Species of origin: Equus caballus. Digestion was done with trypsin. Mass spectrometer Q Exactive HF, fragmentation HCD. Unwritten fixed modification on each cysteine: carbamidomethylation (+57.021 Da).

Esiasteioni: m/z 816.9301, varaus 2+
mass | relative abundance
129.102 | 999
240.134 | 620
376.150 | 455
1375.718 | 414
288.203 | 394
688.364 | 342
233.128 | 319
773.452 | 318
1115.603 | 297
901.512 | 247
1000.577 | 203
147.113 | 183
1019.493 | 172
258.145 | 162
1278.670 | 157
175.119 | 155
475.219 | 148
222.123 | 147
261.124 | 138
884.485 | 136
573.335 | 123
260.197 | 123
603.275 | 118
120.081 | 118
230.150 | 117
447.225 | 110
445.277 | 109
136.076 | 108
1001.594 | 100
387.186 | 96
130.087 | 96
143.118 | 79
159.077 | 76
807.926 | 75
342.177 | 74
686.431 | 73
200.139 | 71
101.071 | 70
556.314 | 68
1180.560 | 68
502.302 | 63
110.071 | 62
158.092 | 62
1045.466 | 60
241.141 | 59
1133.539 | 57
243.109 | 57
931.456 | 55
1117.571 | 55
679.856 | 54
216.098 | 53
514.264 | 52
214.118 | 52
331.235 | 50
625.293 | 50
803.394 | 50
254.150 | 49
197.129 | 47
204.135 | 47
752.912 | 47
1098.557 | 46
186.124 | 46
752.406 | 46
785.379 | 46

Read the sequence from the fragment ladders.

With a charge of 2+, the precursor at m/z 816.9301 amounts to 1631.846 Da as a neutral molecule.

y series, read from the C-terminus, beginning at water plus a proton (19.018):
y1 147.113: +128.095 = K
y2 260.197: +113.084 = L/I
y3 331.235: +71.038 = A
y4 445.277: +114.042 = N
y5 573.335: +128.058 = Q
y7 773.452: +200.117 = a gap that could be L/I + S, or T + V
y8 901.512: +128.060 = Q
y9 1000.577: +99.065 = V
y10 1115.603: +115.026 = D
y11 1278.670: +163.067 = Y
y12 1375.718: +97.048 = P
Intact peptide (MH+) less the final y ion: 257.13 = a gap that could be A + W, or E + K, or R + T

Partial sequence: [257.13]PYDVQ[200.117]QNALK. L is written for L/I.

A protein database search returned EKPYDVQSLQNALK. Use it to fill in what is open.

EK weighs 257.138, for the gap of 257.13.
SL weighs 200.116, for the gap of 200.117.
Calculated mass 1631.852 Da; observed 1631.846 Da.

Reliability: very high
Assignments: 147.113: y1, 260.197: y2, 331.235: y3, 445.277: y4, 573.335: y5, 773.452: y7, 901.512: y8, 1000.577: y9, 1115.603: y10, 1278.670: y11, 1375.718: y12, 688.364: y12 2+, 752.406: y13 2+, 258.145: b2, 129.102: y1-H2O, 130.087: y1-NH3, 556.314: y5-NH3, 884.485: y8-NH3, 679.856: y12-NH3 2+, 240.134: b2-H2O, 230.150: a2, 807.926: prec-H2O 2+, 216.098: int QS, 233.128: int PY-CO, 243.109: int QN, 261.124: int PY, 376.150: int PYD, 475.219: int PYDV, 603.275: int PYDVQ, 101.071: immonium Q, 136.076: immonium Y, 752.912: y13 2+ isotope